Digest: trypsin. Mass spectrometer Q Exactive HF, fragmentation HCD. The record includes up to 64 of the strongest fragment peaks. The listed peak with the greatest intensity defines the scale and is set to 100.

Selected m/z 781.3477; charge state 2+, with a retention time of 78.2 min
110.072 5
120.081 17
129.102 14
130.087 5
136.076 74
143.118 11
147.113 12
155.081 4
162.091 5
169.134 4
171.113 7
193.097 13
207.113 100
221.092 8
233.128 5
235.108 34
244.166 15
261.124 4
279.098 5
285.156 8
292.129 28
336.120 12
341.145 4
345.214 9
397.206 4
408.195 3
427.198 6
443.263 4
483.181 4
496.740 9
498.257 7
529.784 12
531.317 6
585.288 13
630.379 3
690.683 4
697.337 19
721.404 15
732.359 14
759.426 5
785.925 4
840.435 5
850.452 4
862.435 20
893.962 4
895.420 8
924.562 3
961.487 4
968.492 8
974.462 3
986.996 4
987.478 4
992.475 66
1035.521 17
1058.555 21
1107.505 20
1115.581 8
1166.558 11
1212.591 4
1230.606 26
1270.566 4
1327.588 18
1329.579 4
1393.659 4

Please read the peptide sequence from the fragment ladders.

Precursor m/z = 781.3477, charge = 2+, neutral mass = 1560.681 Da.

Beginning at water plus a proton (19.018), read the y ions from the C-terminus:
y1 147.113: +128.095 = K
y3 397.206: +250.093 = tentatively C + F, or S + Y, order unknown
y4 498.257: +101.051 = T
y5 585.288: +87.031 = S
y6 732.359: +147.071 = F
y7 895.420: +163.061 = Y
y8 992.475: +97.055 = P
y9 1107.505: +115.030 = D
y10 1270.566: +163.061 = Y
y11 1327.588: +57.022 = G
Spacing between the final y ion and MH+: 234.10 = tentatively A + Y, or F + S, or H + P, order unknown

Starting from a proton (1.007), the b series reads from the N-terminus:
b2 235.108: +234.101 = tentatively A + Y, or F + S, or H + P, order unknown
b3 292.129: +57.021 = G

That gives {234.101}GYDPYFST{250.093}K; these steps do not settle the rest.

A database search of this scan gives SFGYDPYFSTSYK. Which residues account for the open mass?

SF weighs 234.100, for the gap of 234.101.
SY weighs 250.095, for the gap of 250.093.
Peptide mass: 1560.677 Da (calculated).

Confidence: almost certain
Peak assignments:
Imm-F	120.081
y1-H2O	129.102
y1-NH3	130.087
Imm-Y	136.076
y1	147.113
GY-CO internal	193.097
a2	207.113
GY internal	221.092
PY-CO internal	233.128
b2	235.108
PY internal	261.124
YD internal	279.098
b3	292.129
GYD internal	336.120
y3	397.206
PYF internal	408.195
y8²⁺	496.740
y4	498.257
y5	585.288
y6	732.359
y7	895.420
y8-H2O	974.462
y8	992.475
y9	1107.505
y10	1270.566
y11	1327.588